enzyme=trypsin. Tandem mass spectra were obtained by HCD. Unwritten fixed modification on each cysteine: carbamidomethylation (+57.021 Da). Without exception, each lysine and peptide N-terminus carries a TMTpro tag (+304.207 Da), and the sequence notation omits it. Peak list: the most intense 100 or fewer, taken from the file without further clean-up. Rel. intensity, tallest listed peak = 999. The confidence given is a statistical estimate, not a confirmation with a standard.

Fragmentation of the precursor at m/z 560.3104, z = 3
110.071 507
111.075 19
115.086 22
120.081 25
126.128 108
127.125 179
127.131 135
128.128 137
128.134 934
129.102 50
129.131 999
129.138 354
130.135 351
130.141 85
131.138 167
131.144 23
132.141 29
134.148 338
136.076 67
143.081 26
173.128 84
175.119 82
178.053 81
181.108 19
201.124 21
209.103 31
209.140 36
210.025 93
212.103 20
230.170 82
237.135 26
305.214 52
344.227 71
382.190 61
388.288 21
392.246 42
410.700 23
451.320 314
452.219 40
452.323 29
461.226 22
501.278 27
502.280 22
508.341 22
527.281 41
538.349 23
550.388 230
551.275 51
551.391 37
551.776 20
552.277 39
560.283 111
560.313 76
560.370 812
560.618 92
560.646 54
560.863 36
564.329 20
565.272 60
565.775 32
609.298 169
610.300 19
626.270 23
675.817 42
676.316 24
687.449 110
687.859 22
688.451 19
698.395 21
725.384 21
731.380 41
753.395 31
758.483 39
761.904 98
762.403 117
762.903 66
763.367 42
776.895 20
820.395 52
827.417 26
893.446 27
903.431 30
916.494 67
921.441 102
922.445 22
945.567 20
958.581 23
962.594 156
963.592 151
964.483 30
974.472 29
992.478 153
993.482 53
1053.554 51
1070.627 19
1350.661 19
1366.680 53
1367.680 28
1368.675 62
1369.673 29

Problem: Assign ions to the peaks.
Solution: 451.320 y1 +K, 550.388 y2 +V, 687.449 y3 +H, 344.227 y3 2+, 758.483 y4 +A, 1070.627 y8, 564.329 y9 2+ +G, 392.246 b1 +S, 609.298 b3 +CG, 763.367 b5 +PG, 820.395 b6 +G, 921.441 b7 +T, 992.478 b8 +A, 565.272 b9 2+ +H, 903.431 b7-H2O, 974.472 b8-H2O, 893.446 a7, 964.483 a8, 560.313 prec 3+, 181.108 AH-CO internal, 209.103 AH internal, 209.140 HV-CO internal, 212.103 GPG internal, 237.135 HV internal, 110.071 Imm-H, 305.214 tag ion, 126.128 tag reporter, 127.125 tag reporter, 127.131 tag reporter, 128.128 tag reporter, 128.134 tag reporter, 129.131 tag reporter, 129.138 tag reporter, 130.135 tag reporter, 130.141 tag reporter, 131.138 tag reporter, 131.144 tag reporter, 132.141 tag reporter, 134.148 tag reporter, 111.075 Imm-H iso1, 452.323 y1 iso1, 551.391 y2 iso1, 560.646 prec 3+ iso1, 565.775 b9 2+ iso1, 610.300 b3 iso1, 688.451 y3 iso1, 922.445 b7 iso1, 993.482 b8 iso1

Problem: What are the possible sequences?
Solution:
1) SCGPGGTAHVK (confidence 0.99)

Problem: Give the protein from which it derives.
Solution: ubiquitinyl hydrolase 1 (Usp31, E9Q6Y8, Mus musculus), residues 538 to 548.

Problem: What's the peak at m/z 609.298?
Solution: m/z 609.298, ion b3, the first 3 residues (SCG), charge 1+.